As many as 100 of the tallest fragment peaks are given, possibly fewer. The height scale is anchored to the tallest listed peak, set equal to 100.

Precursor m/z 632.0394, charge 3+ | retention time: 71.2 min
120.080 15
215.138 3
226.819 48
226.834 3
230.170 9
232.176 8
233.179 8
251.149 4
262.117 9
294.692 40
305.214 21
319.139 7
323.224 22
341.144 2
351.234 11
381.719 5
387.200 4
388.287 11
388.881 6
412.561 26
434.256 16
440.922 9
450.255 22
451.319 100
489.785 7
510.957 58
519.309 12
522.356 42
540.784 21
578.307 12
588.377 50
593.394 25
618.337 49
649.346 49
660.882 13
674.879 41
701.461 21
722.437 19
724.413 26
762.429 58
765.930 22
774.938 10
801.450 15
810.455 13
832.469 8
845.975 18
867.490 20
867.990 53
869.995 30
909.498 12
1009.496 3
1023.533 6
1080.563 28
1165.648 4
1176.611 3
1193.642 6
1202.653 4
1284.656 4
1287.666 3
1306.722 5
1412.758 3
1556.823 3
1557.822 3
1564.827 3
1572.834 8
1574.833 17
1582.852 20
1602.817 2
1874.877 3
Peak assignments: imm. F = 120.080, y_2++ = 294.692, whole tag = 305.214, int(FNG) = 319.139, y_3++ = 351.234, b_1+ = 434.256, y_1+ = 451.319, b_3+ = 578.307, y_2+ = 588.377, b_4+ = 649.346, y_3+ = 701.461, b_5+ = 762.429, b_6+ = 909.498, b_7+ = 1023.533, b_8+ = 1080.563, a_9+ = 1165.648, b_9-NH3+ = 1176.611, b_9+ = 1193.642, b_10+ = 1306.722
Candidates, best first:
1. (tmtpro)-ESGAIFNGIIHK(tmtpro)	near certain, 99%
Mods: a TMTpro tag on the N-terminus and a TMTpro tag on K12; Monoisotopic mass: 1893.0969 Da; Mass error: -0.3 ppm; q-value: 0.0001; Observed mass: 1893.096 Da; Order not fixed by the main ion series: S2-G3

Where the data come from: Enzymatic digestion was performed using trypsin. Source instrument: Orbitrap Fusion Lumos.